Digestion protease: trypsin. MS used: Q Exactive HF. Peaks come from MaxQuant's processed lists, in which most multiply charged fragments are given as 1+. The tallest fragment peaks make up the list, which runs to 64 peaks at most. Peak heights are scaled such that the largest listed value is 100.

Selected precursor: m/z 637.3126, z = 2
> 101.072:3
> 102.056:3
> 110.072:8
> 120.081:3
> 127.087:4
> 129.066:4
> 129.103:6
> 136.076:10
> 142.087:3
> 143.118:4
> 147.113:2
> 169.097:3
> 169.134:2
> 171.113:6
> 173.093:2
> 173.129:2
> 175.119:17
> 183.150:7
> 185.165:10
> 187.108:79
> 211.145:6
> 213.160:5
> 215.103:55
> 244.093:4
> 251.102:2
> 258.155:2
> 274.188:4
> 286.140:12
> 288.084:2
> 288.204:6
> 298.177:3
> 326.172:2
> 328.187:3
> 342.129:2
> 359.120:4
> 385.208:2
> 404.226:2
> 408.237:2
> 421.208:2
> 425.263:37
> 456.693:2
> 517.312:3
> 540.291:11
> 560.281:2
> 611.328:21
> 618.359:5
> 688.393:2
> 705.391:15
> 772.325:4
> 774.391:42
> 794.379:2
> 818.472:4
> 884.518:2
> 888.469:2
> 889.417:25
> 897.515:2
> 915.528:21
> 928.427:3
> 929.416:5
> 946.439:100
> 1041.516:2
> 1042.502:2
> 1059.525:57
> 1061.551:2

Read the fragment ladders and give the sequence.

In neutral form, the 2+ precursor at m/z 637.3126 has a mass of 1272.611 Da.

y series, reading in from the C-terminus, initial value water plus a proton (19.018):
y1 175.119: +156.101 = R
y2 288.204: +113.085 = L/I
y3 425.263: +137.059 = H
y4 540.291: +115.028 = D
y5 611.328: +71.037 = A
y6 774.391: +163.063 = Y
y7 889.417: +115.026 = D
y8 946.439: +57.022 = G
y9 1059.525: +113.086 = L/I
Final y -> MH+: 214.09 = maybe D + V; order not shown

The b series is read from the N-terminus and starts from a proton (1.007):
b2 215.103: +214.096 = maybe D + V; order not shown
b3 328.187: +113.084 = L/I
b4 385.208: +57.021 = G

Partial sequence: [214.096]LGDYADHLR. L is written for L/I.

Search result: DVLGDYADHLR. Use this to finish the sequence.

DV weighs 214.095, for the gap of 214.096.
The peptide's calculated mass is 1272.610 Da.

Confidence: near certain, 99%
Marked peaks:
110.072  immonium H
136.076  immonium Y
143.118  int(LG-CO)
171.113  int(LG)
175.119  y(1)
185.165  int(VL-CO)
187.108  a(2)
213.160  int(VL)
215.103  b(2)
286.140  int(LGD)
288.204  y(2)
328.187  b(3)
385.208  b(4)
408.237  y(3)-NH3
425.263  y(3)
540.291  y(4)
611.328  y(5)
774.391  y(6)
889.417  y(7)
928.427  y(8)-H2O
929.416  y(8)-NH3
946.439  y(8)
1041.516  y(9)-H2O
1042.502  y(9)-NH3
1059.525  y(9)